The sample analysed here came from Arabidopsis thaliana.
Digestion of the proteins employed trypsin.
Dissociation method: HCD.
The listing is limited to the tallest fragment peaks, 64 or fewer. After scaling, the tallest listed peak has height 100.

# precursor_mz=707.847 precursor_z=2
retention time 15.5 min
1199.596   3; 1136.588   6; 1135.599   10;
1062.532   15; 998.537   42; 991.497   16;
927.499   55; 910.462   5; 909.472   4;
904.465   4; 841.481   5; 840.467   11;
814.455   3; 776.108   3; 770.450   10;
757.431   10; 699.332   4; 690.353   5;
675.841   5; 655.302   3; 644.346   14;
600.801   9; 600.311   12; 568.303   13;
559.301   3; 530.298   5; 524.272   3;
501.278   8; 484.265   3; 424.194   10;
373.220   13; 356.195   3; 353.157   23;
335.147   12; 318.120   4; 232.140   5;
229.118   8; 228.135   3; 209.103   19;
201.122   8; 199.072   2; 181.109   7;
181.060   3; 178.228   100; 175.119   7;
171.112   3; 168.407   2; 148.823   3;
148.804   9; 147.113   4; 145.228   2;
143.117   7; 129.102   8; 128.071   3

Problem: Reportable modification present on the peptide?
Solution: Yes, this peptide has oxidation on M6.

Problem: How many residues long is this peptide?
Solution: 13 residues in total.

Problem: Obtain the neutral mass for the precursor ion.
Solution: 1413.679 Da, found by subtracting 1.00728 from the m/z and multiplying the difference by 2.

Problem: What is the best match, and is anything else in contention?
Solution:
1) SQHASM[+15.9949]INGLQGR (confident, 99%)

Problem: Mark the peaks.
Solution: y1 (175.119), b2-NH3 (199.072), y2 (232.140), b3-H2O (335.147), b3 (353.157), int. GLQG (356.195), b4 (424.194), y6 (644.346), precursor-NH3++ (699.332), y7 (757.431), y8-CH4SO (840.467), y8 (904.465), y9-CH4SO (927.499), y9 (991.497), y10-CH4SO (998.537), y10 (1062.532), y11-CH4SO (1135.599), y11 (1199.596)

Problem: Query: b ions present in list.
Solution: b3 and b4.

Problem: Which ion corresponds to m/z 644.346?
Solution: Assignment for m/z 644.346: y6, i.e. the last 6 residues (NGLQGR), charge 1+.

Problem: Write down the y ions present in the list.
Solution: y1, y2, y6, y7, y8, y9, y10 and y11.

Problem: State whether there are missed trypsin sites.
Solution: Zero.